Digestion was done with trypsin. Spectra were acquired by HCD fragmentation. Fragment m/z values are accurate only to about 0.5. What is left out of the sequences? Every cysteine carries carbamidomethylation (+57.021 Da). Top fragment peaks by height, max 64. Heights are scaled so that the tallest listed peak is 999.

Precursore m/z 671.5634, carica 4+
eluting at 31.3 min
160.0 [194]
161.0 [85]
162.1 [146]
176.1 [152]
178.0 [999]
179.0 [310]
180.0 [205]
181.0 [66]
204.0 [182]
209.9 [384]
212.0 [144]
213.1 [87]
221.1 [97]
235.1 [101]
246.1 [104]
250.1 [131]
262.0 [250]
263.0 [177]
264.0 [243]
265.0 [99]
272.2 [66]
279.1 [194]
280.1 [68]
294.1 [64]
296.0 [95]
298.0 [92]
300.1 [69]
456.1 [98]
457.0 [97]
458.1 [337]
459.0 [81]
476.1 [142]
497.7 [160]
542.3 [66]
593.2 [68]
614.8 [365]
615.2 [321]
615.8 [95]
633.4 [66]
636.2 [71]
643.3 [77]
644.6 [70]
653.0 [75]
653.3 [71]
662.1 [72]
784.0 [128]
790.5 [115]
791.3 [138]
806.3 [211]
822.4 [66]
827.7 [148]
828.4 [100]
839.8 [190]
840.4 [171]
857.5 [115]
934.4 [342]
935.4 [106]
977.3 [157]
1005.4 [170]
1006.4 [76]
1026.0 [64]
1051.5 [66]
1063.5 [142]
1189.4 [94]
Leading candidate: [Carbamyl]-CICRPGFAPSHEPHHCTPARPR 70%
Observed mass: 2682.224 Da
Fragment matches: a1 = 176.1, b1 = 204.0, y2 = 272.2, y10(2+) = 614.8, y13(2+) = 791.3, y21(3+) = 827.7, y14(2+) = 839.8, y7 = 857.5, b7 = 934.4, b7+i = 935.4, b8 = 1005.4, b8+i = 1006.4, y18(2+) = 1026.0, b10 = 1189.4